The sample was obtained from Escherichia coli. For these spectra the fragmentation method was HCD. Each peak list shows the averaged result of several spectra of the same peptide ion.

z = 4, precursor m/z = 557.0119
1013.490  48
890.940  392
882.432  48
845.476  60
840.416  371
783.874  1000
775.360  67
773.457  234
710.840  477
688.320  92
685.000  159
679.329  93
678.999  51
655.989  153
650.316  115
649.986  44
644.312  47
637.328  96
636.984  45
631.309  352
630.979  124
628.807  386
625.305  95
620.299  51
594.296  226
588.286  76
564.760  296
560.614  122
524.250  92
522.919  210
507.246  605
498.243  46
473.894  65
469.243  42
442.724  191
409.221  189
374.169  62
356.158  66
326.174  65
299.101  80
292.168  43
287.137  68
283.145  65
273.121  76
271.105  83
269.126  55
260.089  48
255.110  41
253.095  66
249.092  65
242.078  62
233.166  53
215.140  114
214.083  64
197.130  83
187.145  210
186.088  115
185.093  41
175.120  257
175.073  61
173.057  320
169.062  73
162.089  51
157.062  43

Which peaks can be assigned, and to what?
- 175.120: y1 +R
- 409.221: y3 +AY
- 524.250: y4 +D
- 442.724: y7²⁺ +GFR
- 1013.490: y8 +E
- 507.246: y8²⁺
- 564.760: y9²⁺ +D
- 628.807: y10²⁺ +K
- 473.894: y11³⁺ +Y
- 783.874: y12²⁺ +F
- 522.919: y12³⁺
- 840.416: y13²⁺ +L
- 560.614: y13³⁺
- 890.940: y14²⁺ +T
- 594.296: y14³⁺
- 636.984: y15³⁺ +Q
- 655.989: y16³⁺ +G
- 685.000: y17³⁺ +S
- 173.057: b2 +GD
- 260.089: b3 +S
- 498.243: y8-H2O²⁺
- 620.299: y10-NH3²⁺
- 775.360: y12-NH3²⁺
- 882.432: y14-NH3²⁺
- 242.078: b3-H2O
- 299.101: b4-H2O
- 186.088: internal GQ
- 187.145: internal TL-CO
- 197.130: internal TL-H2O
- 215.140: internal TL
- 255.110: internal SGQ-H2O
- 269.126: internal GQT-H2O
- 273.121: internal SGQ
- 287.137: internal GQT
- 292.168: internal YK
- 374.169: internal SGQT
- 637.328: y15³⁺ 13C

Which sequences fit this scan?
GDSGQTLFYKDEGFRDAYR (prob. 99%)

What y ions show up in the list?
y1, y3, y4, y7, y8, y9, y10, y11, y12, y13, y14, y15, y16 and y17.

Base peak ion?
The peak at m/z 783.874 belongs to y12²⁺, i.e. the last 12 residues (FYKDEGFRDAYR), charge 2+.

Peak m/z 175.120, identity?
m/z: 175.120 | Ion: y1 | Description: the last residue (R), charge 1+